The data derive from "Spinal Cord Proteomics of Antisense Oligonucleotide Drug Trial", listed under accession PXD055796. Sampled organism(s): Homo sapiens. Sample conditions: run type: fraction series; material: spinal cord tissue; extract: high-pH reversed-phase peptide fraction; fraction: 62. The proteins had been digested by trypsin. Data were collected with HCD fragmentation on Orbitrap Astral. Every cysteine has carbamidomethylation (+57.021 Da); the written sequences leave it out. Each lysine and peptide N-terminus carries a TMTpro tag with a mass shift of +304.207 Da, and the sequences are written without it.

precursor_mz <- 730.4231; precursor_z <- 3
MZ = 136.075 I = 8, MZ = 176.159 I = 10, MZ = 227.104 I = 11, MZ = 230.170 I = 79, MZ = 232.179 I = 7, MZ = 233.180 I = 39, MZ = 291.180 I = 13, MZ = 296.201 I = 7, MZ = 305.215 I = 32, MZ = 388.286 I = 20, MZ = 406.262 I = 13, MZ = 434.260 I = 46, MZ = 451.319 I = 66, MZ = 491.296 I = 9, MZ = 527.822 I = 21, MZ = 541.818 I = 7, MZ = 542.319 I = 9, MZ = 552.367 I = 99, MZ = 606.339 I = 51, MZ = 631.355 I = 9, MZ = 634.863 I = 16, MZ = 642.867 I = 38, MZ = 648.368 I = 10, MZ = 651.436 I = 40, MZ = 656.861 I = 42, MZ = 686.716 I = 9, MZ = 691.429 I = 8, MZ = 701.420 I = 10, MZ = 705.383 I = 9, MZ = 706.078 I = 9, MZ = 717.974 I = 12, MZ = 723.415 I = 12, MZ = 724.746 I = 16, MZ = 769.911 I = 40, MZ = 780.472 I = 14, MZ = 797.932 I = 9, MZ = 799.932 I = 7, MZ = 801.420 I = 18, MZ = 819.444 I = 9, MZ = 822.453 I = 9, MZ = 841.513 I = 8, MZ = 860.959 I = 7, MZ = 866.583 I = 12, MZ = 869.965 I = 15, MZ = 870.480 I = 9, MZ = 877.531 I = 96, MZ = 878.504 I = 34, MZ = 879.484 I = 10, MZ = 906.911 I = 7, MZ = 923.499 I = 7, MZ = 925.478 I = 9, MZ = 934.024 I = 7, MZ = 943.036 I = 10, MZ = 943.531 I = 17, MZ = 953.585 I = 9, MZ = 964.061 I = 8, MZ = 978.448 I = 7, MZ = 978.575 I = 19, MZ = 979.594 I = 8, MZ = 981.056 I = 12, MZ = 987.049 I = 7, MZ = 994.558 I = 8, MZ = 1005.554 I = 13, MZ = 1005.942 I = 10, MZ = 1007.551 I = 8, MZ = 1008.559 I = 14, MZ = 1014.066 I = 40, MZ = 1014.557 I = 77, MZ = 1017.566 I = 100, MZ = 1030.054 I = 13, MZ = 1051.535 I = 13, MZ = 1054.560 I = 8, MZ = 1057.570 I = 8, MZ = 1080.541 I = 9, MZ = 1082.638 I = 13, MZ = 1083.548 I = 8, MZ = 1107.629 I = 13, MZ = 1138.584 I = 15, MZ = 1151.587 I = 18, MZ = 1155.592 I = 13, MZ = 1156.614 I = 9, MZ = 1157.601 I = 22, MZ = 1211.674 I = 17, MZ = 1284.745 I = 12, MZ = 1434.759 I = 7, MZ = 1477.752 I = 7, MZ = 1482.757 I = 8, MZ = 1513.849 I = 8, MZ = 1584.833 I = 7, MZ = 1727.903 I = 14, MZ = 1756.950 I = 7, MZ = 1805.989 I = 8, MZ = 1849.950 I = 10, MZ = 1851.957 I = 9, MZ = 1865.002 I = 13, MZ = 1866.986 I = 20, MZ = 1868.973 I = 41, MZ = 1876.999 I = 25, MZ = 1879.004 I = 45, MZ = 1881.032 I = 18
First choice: ESKEETPEVTK, 0.90
Formula: C77[13C]21H164N16[15N]6O32
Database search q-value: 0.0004
Protein: Microtubule-associated protein 1B (MAP1B, P46821)
Protein positions: 560-570
Organism: Homo sapiens
Measured neutral mass: 2188.247 Da
What each peak is:
y(1) 451.319
y(2) 552.367
y(3) 651.436
y(4) 780.472
y(5) 877.531
y(6) 978.575
y(7) 1107.629
y(10)++ 878.504
b(1) 434.260
b(3) 953.585
b(4) 1082.638
b(4)++ 541.818
b(5) 1211.674
b(5)++ 606.339
b(6)++ 656.861
b(7)++ 705.383
b(8)++ 769.911
b(9)++ 819.444
b(10)++ 869.965
b(10)-H2O++ 860.959
a(1) 406.262
prec-NH3+++ 724.746
whole tag 305.215
b(4)++ 13C 542.319